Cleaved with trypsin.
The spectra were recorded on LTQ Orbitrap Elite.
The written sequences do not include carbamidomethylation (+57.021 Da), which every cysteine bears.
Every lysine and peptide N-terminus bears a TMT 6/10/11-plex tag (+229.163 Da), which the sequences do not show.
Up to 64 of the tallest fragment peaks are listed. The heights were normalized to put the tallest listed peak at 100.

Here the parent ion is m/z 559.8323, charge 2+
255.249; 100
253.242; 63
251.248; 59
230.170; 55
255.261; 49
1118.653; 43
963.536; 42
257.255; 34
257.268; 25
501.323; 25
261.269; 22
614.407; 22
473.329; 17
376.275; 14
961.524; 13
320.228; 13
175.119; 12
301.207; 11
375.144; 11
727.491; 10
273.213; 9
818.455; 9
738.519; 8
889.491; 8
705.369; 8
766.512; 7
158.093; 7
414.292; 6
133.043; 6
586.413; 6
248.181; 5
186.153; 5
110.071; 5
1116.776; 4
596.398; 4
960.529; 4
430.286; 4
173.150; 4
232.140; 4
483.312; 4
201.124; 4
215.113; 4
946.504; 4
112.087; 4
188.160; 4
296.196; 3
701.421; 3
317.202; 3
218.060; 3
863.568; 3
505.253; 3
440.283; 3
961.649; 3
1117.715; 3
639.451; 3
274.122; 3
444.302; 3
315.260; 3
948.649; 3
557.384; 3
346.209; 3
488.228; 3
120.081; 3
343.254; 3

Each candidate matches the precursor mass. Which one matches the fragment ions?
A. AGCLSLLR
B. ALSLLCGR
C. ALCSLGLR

Choice B, ALSLLCGR. Ion matches (b and y): 3 for A, 10 for B and 5 for C.

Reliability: 99%
Labelled peaks:
| m/z | ion |
|---|---|
| 230.170 | tag ion |
| 1118.653 | parent+ |
| 501.323 | b3+ |
| 614.407 | b4+ |
| 473.329 | a3+ |
| 175.119 | y1+ |
| 301.207 | b1+ |
| 375.144 | y3-NH3+ |
| 727.491 | b5+ |
| 273.213 | a1+ |
| 818.455 | y7+ |
| 705.369 | y6+ |
| 158.093 | y1-NH3+ |
| 414.292 | b2+ |
| 133.043 | immonium C(cam) |
| 586.413 | a4+ |
| 596.398 | b4-H2O+ |
| 232.140 | y2+ |
| 483.312 | b3-H2O+ |
| 215.113 | y2-NH3+ |
| 112.087 | immonium R-NH3 |
| 505.253 | y4+ |
| 488.228 | y4-NH3+ |